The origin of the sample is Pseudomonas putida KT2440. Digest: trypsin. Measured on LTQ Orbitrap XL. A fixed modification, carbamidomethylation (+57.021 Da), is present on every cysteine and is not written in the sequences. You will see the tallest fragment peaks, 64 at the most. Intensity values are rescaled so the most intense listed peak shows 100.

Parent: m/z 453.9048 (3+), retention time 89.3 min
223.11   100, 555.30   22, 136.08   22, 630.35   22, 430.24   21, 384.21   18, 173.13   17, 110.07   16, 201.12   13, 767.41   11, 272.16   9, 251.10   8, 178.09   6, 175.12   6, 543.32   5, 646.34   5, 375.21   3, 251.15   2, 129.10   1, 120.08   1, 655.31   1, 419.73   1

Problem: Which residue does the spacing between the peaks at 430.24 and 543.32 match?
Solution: The gap equals 113.08 and corresponds to leucine or isoleucine (L/I), which has a residue mass of 113.08.

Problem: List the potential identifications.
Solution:
  SYSLAAHSLPSAR (99%)

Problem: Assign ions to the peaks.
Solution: 110.07 = H immonium, 136.08 = Y immonium, 173.13 = internal-SL-CO, 175.12 = y1, 201.12 = internal-SL, 223.11 = a2, 251.10 = b2, 272.16 = y5^2, 375.21 = y7-H2O^2, 384.21 = y7^2, 419.73 = y8^2, 430.24 = y4, 543.32 = y5, 555.30 = y11^2, 630.35 = y6, 767.41 = y7

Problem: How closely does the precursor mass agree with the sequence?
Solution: The m/z should be 453.9054 in theory, so the error is -1.2 ppm.

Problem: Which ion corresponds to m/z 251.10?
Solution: The ion at m/z 251.10 is b2, corresponding to the first 2 residues (SY), charge 1+.

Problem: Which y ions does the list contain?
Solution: y1, y4, y5, y6, y7, y8 and y11.